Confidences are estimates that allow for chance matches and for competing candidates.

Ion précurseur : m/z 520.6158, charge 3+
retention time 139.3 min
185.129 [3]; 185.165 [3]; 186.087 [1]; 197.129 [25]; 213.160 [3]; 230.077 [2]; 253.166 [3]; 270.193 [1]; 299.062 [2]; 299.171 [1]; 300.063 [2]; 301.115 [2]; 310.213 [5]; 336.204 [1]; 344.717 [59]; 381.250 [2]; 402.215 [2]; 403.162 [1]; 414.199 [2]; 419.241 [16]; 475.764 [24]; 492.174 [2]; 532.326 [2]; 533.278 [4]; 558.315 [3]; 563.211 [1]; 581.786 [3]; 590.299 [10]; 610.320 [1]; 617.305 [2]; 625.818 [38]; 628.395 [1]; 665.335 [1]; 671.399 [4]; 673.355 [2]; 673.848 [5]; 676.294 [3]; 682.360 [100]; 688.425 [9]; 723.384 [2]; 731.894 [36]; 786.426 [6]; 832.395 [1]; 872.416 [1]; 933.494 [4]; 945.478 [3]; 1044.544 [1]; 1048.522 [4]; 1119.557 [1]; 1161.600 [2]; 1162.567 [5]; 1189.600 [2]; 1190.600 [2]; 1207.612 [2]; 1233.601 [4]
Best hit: PVLANDFDLRPFR (near certain, 99%)
Modified residues: none
Chemical formula: C72H110N20O19
Monoisotopic mass: 1558.8256 Da
Error: -0.0 ppm
Intensity explained: 93%
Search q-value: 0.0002
From protein: Lipoprotein (CT1178, Q8KD76)
Order not fixed by the main ion series: F7-D8, L9-R10, P11-R13
Peak assignments:
* 682.36 = y11++
* 344.72 = y5++
* 625.82 = y10++
* 731.89 = y12++
* 197.13 = b2
* 475.76 = y7++
* 419.24 = y3
* 590.30 = y9++
* 688.43 = y5
* 786.43 = y6-NH3
* 310.21 = b3
* 673.85 = y11-NH3++
* 1162.57 = y9-NH3
* 671.40 = y5-NH3
* 933.49 = y7-NH3
* 533.28 = y8++
* 1233.60 = y10-NH3
* 1048.52 = y8-NH3
* 185.17 = internal VL-CO
* 558.32 = y4-NH3
* 213.16 = internal VL
* 185.13 = internal LA
* 581.79 = y9-NH3++
* 414.20 = internal LAND
* 230.08 = internal ND
* 617.31 = y10-NH3++
* 402.22 = y3-NH3
* 492.17 = internal NDFD
* 301.12 = internal AND
* 723.38 = y12-NH3++
* 673.36 = y11-H2O++
* 381.25 = b4
* 270.19 = internal LR
* 186.09 = internal AN
* 610.32 = b6
* 872.42 = b8
* 299.17 = internal LAN
* 336.20 = y5-NH3++

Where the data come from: Sample organism: Chlorobaculum tepidum TLS. Sample details: material: whole cell lysate; time: 40 hours post incubation. Cleavage enzyme: trypsin. The peptide ions were fragmented by HCD.